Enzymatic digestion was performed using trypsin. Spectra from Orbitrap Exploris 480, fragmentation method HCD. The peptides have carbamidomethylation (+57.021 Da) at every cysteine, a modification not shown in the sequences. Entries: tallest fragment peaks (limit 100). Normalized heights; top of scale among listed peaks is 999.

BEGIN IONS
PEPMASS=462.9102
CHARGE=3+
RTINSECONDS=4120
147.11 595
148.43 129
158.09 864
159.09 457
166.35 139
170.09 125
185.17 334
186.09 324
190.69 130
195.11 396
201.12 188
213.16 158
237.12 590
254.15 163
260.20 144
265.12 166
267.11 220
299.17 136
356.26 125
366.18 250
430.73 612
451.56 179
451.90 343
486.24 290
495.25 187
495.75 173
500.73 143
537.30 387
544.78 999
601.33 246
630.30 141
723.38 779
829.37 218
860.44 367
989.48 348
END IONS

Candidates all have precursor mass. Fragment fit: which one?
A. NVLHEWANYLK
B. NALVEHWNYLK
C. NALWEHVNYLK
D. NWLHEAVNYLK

It's B: NALVEHWNYLK.

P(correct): 99%
Fragment matches: {"y1": 147.11, "y2": 260.20, "y4": 537.30, "y5": 723.38, "y6": 860.44, "y6^2": 430.73, "y7": 989.48, "y7^2": 495.25, "y8^2": 544.78, "y9^2": 601.33, "b2": 186.09, "b3": 299.17, "y7-H2O^2": 486.24, "a2": 158.09, "internal LV-CO": 185.17, "internal LV": 213.16, "internal EH": 267.11, "internal VEH": 366.18, "imm(W)": 159.09}